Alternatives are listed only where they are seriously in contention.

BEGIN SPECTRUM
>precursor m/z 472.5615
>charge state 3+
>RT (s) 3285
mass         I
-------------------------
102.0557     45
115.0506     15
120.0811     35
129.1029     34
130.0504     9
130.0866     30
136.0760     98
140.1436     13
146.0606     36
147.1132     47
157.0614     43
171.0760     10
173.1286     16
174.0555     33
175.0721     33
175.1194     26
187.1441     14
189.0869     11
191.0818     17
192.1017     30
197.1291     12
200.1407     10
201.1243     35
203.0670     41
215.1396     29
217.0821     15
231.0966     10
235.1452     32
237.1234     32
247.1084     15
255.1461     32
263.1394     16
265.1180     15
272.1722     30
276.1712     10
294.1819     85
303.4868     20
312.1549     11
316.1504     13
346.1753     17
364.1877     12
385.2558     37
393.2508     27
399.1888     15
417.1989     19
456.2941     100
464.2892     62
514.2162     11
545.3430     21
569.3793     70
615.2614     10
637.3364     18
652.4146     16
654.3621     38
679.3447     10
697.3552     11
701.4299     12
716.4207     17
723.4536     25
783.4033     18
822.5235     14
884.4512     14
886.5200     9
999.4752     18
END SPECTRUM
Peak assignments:
147.1132 → y1 +K
294.1819 → y2 +F
393.2508 → y3 +V
197.1291 → y3^2+
464.2892 → y4 +A
654.3621 → y5 +W[Trp->Kynurenin]
783.4033 → y6 +E
884.4512 → y7 +T
999.4752 → y8 +D
203.0670 → b2 +SD
316.1504 → b3 +L
417.1989 → b4 +T
129.1029 → y1-H2O
130.0866 → y1-NH3
276.1712 → y2-H2O
637.3364 → y5-NH3
399.1888 → b4-H2O
514.2162 → b5-H2O
615.2614 → b6-H2O
175.0721 → a2
102.0557 → Imm-E
120.0811 → Imm-F
Putative peptide: SDLTDTEW[Trp->Kynurenin]AVFK
ID confidence: 90%
PTMs: oxidation to kynurenine on W8
Elemental formula: C63H94N14O23
Error: +0.7 ppm
Residues the ladder does not order: S1-D2

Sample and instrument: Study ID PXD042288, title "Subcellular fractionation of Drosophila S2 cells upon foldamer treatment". Organism(s): Drosophila melanogaster. Recorded for this sample: material: cultured cells; medium: Schneider's Drosophila medium; time: 48 h. Digestion of the proteins employed trypsin. Which instrument and fragmentation? Q Exactive HF and HCD.